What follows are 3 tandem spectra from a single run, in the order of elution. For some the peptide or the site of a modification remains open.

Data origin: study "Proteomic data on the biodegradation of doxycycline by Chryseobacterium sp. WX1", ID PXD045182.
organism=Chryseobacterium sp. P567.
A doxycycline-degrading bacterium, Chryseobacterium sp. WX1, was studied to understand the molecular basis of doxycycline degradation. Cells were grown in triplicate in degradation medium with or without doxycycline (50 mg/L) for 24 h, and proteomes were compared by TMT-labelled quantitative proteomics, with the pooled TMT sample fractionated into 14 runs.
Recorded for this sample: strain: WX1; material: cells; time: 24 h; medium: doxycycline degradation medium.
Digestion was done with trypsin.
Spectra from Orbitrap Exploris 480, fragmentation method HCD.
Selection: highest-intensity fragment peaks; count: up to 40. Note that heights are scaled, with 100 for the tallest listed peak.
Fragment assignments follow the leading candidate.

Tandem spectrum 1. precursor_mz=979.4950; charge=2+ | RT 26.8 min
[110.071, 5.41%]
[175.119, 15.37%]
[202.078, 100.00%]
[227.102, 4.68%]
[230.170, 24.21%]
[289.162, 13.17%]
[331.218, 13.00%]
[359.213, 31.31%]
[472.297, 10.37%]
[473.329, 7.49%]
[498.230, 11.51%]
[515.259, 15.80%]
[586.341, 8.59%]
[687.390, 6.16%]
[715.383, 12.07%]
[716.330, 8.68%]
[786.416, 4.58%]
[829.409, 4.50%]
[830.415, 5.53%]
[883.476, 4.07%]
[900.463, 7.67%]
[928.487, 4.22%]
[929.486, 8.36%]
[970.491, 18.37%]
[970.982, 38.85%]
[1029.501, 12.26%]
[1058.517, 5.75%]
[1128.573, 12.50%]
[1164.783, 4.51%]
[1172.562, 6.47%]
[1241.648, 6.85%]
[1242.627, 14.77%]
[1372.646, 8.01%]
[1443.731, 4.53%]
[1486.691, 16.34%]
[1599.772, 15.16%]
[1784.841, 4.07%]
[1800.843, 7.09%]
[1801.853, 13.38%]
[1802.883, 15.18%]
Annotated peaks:
- y1, 175.119
- y2, 289.162
- y4, 515.259
- y6, 716.330
- y7, 829.409
- y8, 928.487
- b1, 359.213
- b2, 472.297
- b3, 586.341
- b4, 715.383
- b5, 786.416
- b6, 900.463
- b7, 1029.501
- b8, 1128.573
- b9, 1241.648
- y4-NH3, 498.230
- a1, 331.218
- a4, 687.390
- p-NH3++, 970.491
- int(PE), 227.102
- cleaved tag, 230.170
- y7 isotope, 830.415
- y8 isotope, 929.486
Sequence: (+229.16)-ELNEANEVLSNPENR selected as M+1
Certainty: 99%
Formula: C78[13C]4H134N23[15N]O31; Backbone bonds with an ion: 12 of 14

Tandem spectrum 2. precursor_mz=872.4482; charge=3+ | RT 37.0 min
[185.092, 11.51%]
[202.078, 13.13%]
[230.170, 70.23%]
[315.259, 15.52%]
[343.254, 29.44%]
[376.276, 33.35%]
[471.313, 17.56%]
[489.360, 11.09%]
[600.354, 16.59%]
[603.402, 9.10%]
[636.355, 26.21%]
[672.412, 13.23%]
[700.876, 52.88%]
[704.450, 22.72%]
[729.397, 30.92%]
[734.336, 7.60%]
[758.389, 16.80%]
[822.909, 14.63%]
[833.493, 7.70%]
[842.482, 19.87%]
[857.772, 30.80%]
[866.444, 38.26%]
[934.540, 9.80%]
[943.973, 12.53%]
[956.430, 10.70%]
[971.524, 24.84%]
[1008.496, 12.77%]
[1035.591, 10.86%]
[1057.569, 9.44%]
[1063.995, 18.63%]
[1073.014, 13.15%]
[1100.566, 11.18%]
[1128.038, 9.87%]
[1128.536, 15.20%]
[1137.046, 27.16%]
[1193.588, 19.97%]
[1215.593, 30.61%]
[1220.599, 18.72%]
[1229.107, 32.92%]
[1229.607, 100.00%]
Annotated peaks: no ion series assigned
Sequence: not identified

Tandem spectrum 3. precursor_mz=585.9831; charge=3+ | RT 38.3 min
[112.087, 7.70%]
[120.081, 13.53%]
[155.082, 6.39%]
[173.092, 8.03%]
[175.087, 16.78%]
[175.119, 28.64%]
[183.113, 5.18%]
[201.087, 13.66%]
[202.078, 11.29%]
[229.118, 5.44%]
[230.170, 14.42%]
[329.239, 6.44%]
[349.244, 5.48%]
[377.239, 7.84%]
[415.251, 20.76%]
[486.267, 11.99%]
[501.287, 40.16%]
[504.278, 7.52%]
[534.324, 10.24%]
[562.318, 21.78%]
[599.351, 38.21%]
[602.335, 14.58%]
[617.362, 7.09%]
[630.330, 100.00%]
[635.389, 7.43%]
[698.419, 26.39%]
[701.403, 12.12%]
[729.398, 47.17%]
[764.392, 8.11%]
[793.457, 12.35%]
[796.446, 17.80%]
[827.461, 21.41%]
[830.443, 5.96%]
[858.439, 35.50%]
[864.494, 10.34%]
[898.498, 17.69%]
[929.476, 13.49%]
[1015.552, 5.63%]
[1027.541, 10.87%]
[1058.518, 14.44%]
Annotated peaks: no ion series assigned
Sequence: unassigned